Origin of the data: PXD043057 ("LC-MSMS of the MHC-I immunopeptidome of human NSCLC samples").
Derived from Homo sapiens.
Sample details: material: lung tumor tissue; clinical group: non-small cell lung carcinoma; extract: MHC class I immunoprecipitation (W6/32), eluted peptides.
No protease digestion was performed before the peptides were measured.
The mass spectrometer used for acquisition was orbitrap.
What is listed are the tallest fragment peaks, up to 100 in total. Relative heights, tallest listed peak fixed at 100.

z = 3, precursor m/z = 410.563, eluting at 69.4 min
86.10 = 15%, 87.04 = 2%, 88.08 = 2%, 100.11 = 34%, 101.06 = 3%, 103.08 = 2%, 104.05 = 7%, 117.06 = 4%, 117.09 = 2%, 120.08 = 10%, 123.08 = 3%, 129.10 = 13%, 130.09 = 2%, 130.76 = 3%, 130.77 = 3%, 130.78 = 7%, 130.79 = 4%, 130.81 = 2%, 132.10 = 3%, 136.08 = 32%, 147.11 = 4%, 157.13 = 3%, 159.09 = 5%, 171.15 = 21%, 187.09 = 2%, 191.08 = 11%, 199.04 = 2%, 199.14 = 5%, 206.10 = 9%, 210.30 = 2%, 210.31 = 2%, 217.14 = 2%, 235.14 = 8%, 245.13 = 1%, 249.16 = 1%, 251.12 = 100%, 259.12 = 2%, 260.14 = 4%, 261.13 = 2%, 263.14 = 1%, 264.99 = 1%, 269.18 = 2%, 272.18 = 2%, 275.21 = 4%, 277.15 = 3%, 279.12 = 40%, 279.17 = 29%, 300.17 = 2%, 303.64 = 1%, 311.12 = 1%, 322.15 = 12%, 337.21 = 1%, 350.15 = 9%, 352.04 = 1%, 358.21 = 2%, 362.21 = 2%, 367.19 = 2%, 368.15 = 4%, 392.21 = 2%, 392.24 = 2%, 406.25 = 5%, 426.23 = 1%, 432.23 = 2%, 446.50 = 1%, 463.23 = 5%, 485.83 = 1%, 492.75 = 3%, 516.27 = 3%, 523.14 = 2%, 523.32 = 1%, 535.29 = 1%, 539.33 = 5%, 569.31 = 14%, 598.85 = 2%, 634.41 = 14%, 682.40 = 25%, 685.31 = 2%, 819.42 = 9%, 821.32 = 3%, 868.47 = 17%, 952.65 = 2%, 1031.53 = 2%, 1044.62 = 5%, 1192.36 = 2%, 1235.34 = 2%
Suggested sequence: VVYWLYMKK
P(correct): 99%
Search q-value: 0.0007
Protein: CD166 antigen (ALCAM, Q13740)
Location: 545-553
Organism: Homo sapiens
Labelled peaks:
  86.10 imm L/I
  104.05 imm M
  129.10 y1-H2O
  130.09 y1-NH3
  136.08 imm Y
  147.11 y1
  159.09 imm W
  171.15 a2
  199.14 b2
  275.21 y2
  362.21 b3
  406.25 y3
  426.23 y6-NH3++
  463.23 YWL internal
  516.27 y7++
  569.31 y4
  682.40 y5
  868.47 y6
  1031.53 y7